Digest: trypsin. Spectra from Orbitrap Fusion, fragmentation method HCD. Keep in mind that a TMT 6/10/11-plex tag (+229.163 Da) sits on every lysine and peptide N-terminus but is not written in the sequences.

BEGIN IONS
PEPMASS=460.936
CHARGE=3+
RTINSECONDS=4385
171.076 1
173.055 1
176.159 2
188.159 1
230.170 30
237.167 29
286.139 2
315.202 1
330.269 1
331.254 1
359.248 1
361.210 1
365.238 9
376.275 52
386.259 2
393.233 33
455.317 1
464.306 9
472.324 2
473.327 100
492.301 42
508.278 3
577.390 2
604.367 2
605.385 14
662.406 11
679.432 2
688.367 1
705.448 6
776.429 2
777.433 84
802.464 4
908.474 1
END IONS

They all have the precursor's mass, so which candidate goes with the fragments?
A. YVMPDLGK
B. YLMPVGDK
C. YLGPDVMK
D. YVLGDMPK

D; YVLGDMPK. Count the b and y ions that match: 3 for A, 2 for B, 3 for C and 10 for D.

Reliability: 99%
Labelled peaks: 173.055 (internal GD) | 230.170 (tag ion) | 237.167 (y2++) | 286.139 (internal LGD) | 359.248 (y1-NH3+) | 365.238 (a1+) | 376.275 (y1+) | 393.233 (b1+) | 455.317 (y2-H2O+) | 464.306 (a2+) | 473.327 (y2+) | 492.301 (b2+) | 577.390 (a3+) | 604.367 (y3+) | 605.385 (b3+) | 662.406 (b4+) | 777.433 (b5+) | 908.474 (b6+)